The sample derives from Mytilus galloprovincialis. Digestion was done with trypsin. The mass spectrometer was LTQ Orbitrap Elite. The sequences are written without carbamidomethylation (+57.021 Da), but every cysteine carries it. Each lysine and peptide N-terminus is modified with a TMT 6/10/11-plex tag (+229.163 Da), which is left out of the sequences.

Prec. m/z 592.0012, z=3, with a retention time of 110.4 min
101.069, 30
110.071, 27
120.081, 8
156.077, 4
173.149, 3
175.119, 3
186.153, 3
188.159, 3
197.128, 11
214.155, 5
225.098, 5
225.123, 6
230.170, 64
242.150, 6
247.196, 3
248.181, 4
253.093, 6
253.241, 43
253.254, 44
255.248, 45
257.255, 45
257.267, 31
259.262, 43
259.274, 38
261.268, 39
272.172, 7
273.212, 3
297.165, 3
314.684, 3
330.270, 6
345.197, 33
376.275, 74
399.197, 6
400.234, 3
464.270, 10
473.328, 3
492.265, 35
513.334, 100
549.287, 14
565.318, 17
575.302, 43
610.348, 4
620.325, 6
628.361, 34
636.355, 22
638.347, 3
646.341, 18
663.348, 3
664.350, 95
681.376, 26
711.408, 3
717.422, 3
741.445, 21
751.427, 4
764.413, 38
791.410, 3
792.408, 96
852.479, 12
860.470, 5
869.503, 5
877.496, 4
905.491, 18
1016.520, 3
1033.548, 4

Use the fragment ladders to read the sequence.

The precursor at m/z 592.0012 with charge 3+ has a neutral mass of 1772.982 Da.

y series, read from the C-terminus, beginning at water plus a proton (19.018):
y1 376.275: +357.257 = K(+229.16)
y2 513.334: +137.059 = H
y3 628.361: +115.027 = D
y4 741.445: +113.084 = L/I
y5 869.503: +128.058 = Q
The whole peptide (MH+) lies 904.49 above the last y ion, matching a gap, not read here

b-ion series, N-terminus onward, starting at 1.007 (a proton):
b1 345.197: +344.190 = D with the terminal +229.16
b2 492.265: +147.068 = F
b4 664.350: +172.085 = possibly A + T
b5 792.408: +128.058 = Q
b6 905.491: +113.083 = L/I
b7 1033.548: +128.057 = Q

Partial sequence: DF[gap 172.085]QLQLDHK. Leu and Ile weigh the same, so both are written L.

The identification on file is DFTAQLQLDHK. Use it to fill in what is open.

172.085: TA, 172.085 by calculation
Total: 1772.983 Da calculated, 1772.982 Da from the precursor.

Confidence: very high, 99%
Ions assigned:
- y2, 513.334
- b5, 792.408
- b4, 664.350
- y1, 376.275
- tag ion, 230.170
- b3-H2O, 575.302
- a5, 764.413
- b2, 492.265
- y3, 628.361
- b1, 345.197
- Imm-Q, 101.069
- Imm-H, 110.071
- a4, 636.355
- y4, 741.445
- b4-H2O, 646.341
- b6, 905.491
- a3, 565.318
- y5-NH3, 852.479
- a2, 464.270
- Imm-F, 120.081
- internal QL, 242.150
- internal DH, 253.093
- internal DH-CO, 225.098
- internal QL-CO, 214.155
- y5, 869.503
- a6, 877.496
- y3-H2O, 610.348
- b7, 1033.548
- y3 2+, 314.684
- b7-NH3, 1016.520